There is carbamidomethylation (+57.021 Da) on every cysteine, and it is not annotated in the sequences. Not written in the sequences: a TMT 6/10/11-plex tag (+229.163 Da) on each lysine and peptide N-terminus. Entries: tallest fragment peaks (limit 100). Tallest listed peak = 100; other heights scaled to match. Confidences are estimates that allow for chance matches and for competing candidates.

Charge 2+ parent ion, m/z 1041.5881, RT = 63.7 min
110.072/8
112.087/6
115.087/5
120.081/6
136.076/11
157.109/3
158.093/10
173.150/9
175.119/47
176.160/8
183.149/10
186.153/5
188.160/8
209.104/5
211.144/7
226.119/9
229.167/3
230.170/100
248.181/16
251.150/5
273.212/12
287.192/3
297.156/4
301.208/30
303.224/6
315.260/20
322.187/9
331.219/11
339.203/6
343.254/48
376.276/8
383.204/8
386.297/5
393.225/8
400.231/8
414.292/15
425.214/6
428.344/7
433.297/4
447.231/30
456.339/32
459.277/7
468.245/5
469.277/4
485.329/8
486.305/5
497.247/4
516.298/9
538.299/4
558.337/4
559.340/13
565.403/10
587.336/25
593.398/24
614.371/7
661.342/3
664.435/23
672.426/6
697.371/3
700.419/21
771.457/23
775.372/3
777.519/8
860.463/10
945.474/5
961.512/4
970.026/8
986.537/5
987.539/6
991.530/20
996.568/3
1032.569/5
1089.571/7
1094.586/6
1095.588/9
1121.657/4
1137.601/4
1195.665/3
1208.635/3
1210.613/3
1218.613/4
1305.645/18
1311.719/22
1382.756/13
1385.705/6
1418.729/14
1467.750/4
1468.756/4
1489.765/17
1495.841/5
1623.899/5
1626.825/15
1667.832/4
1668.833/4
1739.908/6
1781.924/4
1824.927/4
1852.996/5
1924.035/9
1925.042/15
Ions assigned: y1 +R 175.119; y2 +F 322.187; y3 +A 393.225; y7 860.463; y8 +T 961.512; y9 +Q 1089.571; y10 +E 1218.613; y11 +S 1305.645; y12 +I 1418.729; y13 +A 1489.765; y14 +H 1626.825; y15 +L 1739.908; b1 +L 343.254; b2 +L 456.339; b3 +H 593.398; b4 +A 664.435; b5 +I 777.519; b8 +SEQ 1121.657; y1-H2O 157.109; y1-NH3 158.093; a1 315.260; a2 428.344; a3 565.403; prec-H2O++ 1032.569; internal PIQ 339.203; internal PIQE 468.245; imm H 110.072; imm R-NH3 112.087; imm F 120.081; cleaved tag 230.170
Leading candidate: LLHAISEQTPIQEAFR
Confidence: good
Competing matches: -
Mods: only the fixed ones
Molecular formula: C91[13C]4H153N24[15N]O27
Calculated mass: 2081.1472 Da
Mass error: +6.9 ppm
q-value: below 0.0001
Protein match: Cell division protein FtsZ (ftsZ, O85785)

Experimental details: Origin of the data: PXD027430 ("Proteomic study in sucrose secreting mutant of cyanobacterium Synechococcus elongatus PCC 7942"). Sample from Synechococcus elongatus PCC 7942 = FACHB-805. Experimental condition: strain: PCC 7942. The peptides result from digestion with trypsin. The spectra were recorded on Q Exactive HF.